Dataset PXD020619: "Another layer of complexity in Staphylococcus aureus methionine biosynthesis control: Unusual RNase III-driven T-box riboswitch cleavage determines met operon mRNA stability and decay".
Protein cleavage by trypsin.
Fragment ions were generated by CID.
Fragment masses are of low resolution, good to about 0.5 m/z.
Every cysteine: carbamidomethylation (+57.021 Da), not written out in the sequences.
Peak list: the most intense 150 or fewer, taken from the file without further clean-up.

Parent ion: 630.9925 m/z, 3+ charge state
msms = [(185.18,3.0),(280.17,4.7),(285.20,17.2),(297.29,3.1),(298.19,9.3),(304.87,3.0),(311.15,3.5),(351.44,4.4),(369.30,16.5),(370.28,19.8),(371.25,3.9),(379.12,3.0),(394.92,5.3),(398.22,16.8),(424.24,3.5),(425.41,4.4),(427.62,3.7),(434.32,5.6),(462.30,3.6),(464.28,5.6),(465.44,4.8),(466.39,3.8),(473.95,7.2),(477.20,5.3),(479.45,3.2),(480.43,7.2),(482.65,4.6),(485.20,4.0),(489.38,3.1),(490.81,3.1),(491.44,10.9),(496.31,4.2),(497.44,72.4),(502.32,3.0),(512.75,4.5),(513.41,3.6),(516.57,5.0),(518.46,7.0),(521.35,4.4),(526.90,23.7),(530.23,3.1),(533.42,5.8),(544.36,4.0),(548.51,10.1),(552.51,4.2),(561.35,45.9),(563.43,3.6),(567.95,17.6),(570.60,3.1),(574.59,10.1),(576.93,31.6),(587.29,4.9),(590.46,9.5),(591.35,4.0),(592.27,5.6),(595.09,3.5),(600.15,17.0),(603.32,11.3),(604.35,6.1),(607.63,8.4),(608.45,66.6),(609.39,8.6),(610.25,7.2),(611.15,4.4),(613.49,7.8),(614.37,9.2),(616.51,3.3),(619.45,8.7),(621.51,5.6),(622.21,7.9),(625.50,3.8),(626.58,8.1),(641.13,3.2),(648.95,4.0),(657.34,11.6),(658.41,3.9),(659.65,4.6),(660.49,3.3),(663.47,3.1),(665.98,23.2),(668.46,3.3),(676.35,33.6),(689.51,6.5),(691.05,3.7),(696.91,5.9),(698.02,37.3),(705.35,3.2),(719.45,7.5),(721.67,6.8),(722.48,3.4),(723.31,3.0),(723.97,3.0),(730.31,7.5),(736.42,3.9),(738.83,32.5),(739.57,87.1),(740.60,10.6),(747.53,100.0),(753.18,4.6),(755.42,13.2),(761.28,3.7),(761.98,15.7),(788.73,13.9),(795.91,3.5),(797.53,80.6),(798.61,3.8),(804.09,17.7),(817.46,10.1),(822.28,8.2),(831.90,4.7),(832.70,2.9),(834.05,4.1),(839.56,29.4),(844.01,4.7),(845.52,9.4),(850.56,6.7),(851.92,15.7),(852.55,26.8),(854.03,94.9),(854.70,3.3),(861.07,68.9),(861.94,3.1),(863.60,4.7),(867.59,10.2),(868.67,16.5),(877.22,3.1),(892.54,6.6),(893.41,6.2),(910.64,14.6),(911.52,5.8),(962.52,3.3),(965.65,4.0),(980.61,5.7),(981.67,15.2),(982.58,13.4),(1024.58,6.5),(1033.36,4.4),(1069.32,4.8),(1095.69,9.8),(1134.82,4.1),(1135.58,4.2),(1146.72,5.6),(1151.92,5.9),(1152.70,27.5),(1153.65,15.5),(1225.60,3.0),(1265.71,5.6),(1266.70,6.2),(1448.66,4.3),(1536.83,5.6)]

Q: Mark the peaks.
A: 298.19 [y2], 369.30 [y3], 497.44 [y4], 626.58 [y5], 739.57 [y6], 867.59 [y7], 981.67 [y8], 491.44 [y8++], 526.90 [y9++], 608.45 [y10++], 665.98 [y11++], 747.53 [y12++], 804.09 [y13++], 861.07 [y14++], 285.20 [b3], 398.22 [b4], 561.35 [b5], 676.35 [b6], 839.56 [b7], 1024.58 [b9], 1152.70 [b10], 576.93 [b10++], 1265.71 [b11], 698.02 [b12++], 761.98 [b13++], 797.53 [b14++], 854.03 [b15++], 822.28 [b7-NH3], 567.95 [b10-H2O++], 370.28 [y6++ or a4], 910.64 [y15++ or b8], 740.60 [y6 isotope], 1153.65 [b10 isotope]

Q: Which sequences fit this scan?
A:
#1 AVNLYDYANQLEQALR(+10)	99%

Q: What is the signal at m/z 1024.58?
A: That peak, m/z 1024.58, is b9: the first 9 residues (AVNLYDYAN), charge 1+.

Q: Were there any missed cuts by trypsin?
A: Zero.

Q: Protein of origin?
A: UPF0342 protein NWMN_1737 (NWMN_1737, A6QI27), residues 2 to 17.

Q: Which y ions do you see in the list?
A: y2, y3, y4, y5, y6, y7, y8, y9, y10, y11, y12, y13 and y14.